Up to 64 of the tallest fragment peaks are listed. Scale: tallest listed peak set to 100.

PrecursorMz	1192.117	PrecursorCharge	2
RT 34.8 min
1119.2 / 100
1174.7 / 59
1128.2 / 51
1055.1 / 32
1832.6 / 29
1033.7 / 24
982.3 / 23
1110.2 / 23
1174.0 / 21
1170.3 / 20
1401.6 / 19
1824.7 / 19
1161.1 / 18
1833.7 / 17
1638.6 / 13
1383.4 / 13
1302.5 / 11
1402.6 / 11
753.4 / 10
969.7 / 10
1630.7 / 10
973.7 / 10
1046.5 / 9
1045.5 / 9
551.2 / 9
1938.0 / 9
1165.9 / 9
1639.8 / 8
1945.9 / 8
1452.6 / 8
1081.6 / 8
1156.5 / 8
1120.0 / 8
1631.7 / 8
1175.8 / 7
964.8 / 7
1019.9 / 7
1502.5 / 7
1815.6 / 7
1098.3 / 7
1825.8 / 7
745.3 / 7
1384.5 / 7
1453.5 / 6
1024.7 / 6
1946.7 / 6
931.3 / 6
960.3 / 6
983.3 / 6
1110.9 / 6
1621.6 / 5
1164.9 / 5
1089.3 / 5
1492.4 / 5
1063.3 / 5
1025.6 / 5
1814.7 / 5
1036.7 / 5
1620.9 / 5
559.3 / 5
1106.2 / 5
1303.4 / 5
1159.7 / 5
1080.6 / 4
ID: TSEKLGEWNEKVTQSDLYKK
Certainty: firm
Could also be: none
Modifications: none
Theoretical neutral mass: 2382.2067 Da
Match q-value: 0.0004
Source protein: Tumor protein D54 (TPD52L2, O43399)
Species: Homo sapiens
Measured neutral mass: 2382.219 Da
Order taken from the database: T1-S2, G6-E7, S15-D16
Labelled peaks: {"1119.2": "b_19++", "1174.7": "b_10+", "1055.1": "b_18++", "1832.6": "b_16+", "1033.7": "y_17++", "982.3": "y_8+", "1401.6": "b_12+", "1824.7": "y_15+", "1833.7": "b_16+ 13C", "1638.6": "y_13+", "1383.4": "b_12-H2O+", "1302.5": "b_11+", "1402.6": "b_12+ 13C", "753.4": "y_6+", "969.7": "y_16++", "1630.7": "b_14+", "1045.5": "b_9+", "551.2": "y_4+", "1938.0": "y_16+", "1639.8": "y_13+ 13C", "1945.9": "b_17+", "1452.6": "y_12+", "1081.6": "y_9+", "1156.5": "b_10-H2O+", "1631.7": "b_14+ 13C", "1175.8": "b_10+ 13C", "1502.5": "b_13+", "1815.6": "b_16-NH3+", "1098.3": "y_18++", "1825.8": "y_15+ 13C", "745.3": "b_7+", "1453.5": "y_12+ 13C", "931.3": "b_8+", "983.3": "y_8+ 13C", "1621.6": "y_13-NH3+", "1063.3": "y_9-H2O+", "1814.7": "b_16-H2O+", "1620.9": "y_13-H2O+", "559.3": "b_5+", "1303.4": "b_11+ 13C"}

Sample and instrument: Species of origin: Homo sapiens. Sample conditions: material: cultured cells; health: colorectal cancer; mixed cell lines: SW480 (non-metastatic) and SW620 (metastatic). Peptides were generated by digestion with trypsin. Acquisition instrument: LTQ Orbitrap Velos. Fragment masses are of low resolution, good to about 0.5 m/z.